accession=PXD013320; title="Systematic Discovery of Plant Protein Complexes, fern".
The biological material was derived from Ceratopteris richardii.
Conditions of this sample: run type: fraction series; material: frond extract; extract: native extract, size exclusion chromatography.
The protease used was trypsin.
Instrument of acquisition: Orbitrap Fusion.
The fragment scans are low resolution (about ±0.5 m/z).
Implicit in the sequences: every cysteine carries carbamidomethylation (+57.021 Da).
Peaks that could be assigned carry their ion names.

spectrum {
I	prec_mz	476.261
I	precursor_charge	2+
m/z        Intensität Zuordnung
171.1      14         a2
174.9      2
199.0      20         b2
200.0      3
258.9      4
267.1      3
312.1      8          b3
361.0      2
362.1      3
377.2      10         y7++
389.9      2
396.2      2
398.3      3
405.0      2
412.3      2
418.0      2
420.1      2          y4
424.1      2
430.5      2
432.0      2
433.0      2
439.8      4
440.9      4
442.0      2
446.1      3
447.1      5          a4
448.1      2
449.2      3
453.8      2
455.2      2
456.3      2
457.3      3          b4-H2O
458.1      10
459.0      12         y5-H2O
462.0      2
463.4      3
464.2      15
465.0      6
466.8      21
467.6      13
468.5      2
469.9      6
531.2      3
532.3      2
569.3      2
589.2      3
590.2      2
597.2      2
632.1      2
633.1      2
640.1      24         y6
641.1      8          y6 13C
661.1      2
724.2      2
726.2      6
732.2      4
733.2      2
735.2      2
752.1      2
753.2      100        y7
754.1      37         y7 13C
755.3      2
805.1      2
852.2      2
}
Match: VVIYGTGDK (99%)
Modified residues: none
Elemental formula: C43H70N10O14
Matched intensity: 57%
Bonds covered: 3 of 8
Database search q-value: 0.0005